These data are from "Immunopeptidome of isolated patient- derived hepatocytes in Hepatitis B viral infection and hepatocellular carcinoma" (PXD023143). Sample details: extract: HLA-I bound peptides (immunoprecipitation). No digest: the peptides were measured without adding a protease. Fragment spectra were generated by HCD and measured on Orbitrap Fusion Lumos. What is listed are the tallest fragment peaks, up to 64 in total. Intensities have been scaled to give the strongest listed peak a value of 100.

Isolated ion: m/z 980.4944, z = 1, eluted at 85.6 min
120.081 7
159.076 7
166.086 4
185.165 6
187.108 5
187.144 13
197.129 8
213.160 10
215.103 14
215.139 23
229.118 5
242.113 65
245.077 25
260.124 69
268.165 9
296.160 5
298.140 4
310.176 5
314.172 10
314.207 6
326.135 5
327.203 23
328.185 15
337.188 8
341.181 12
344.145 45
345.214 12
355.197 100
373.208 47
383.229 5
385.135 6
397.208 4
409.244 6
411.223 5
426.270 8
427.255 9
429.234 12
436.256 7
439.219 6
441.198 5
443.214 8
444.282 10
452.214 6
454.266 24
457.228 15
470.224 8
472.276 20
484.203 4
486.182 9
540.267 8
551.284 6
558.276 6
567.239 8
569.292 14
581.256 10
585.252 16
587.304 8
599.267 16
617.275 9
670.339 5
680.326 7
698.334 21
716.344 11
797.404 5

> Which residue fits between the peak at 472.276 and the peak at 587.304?
The gap comes to 115.028. The residue that fits is aspartate (D), residue mass 115.027.

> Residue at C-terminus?
F = phenylalanine.

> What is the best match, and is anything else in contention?
SATLVDEVF
Confidence in the match: almost certain

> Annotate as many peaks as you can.
355.20 b4-H2O
260.12 b3
373.21 b4
344.15 int VDE
454.27 b5-H2O
698.33 b7-H2O
472.28 b5
328.19 int LVD
457.23 int LVDE
569.29 b6-H2O
345.21 a4
429.23 int TLVD
716.34 b7
444.28 a5
587.30 b6
443.21 int VDEV
159.08 b2
120.08 F immonium
314.21 int TLV
326.14 int VDE-H2O
797.40 b8-H2O
166.09 y1